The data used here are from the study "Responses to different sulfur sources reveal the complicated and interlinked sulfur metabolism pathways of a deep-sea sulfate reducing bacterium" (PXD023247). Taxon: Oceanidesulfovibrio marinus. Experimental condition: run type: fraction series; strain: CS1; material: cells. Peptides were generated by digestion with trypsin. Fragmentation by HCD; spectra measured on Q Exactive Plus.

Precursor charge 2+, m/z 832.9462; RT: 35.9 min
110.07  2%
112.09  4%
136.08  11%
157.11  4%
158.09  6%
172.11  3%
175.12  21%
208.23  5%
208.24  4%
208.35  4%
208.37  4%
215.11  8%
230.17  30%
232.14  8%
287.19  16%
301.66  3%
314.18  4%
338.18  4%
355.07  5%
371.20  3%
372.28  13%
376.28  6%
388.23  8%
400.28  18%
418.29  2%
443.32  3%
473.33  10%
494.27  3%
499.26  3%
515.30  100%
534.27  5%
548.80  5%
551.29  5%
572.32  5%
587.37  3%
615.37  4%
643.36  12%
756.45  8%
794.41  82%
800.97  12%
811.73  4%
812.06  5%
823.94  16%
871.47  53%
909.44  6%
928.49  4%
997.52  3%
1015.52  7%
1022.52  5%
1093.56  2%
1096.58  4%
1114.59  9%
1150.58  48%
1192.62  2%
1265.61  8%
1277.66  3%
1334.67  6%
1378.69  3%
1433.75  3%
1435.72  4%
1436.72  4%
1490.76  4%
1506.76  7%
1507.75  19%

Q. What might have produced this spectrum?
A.
1. [TMT6plex]-GIDGALDGSVYGVGR | 99%

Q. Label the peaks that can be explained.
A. 175.12 y(1); 232.14 y(2); 388.23 y(4); 551.29 y(5); 794.41 y(8); 909.44 y(9); 1022.52 y(10); 1093.56 y(11); 1150.58 y(12); 1265.61 y(13); 1378.69 y(14); 287.19 b(1); 400.28 b(2); 515.30 b(3); 572.32 b(4); 643.36 b(5); 756.45 b(6); 871.47 b(7); 928.49 b(8); 1015.52 b(9); 1114.59 b(10); 1277.66 b(11); 1334.67 b(12); 1433.75 b(13); 1490.76 b(14); 157.11 y(1)-H2O; 158.09 y(1)-NH3; 215.11 y(2)-NH3; 314.18 y(3)-NH3; 371.20 y(4)-NH3; 534.27 y(5)-NH3; 997.52 b(9)-H2O; 1096.58 b(10)-H2O; 372.28 a(2); 615.37 a(5); 823.94 precursor-H2O^2; 112.09 R-NH3 immonium; 136.08 Y immonium; 230.17 whole tag

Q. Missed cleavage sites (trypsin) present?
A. It has none.

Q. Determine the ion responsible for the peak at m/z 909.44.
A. mz=909.44; ion=y(9); description=the last 9 residues (DGSVYGVGR), charge 1+

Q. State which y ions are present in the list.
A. y1, y2, y4, y5, y8, y9, y10, y11, y12, y13 and y14.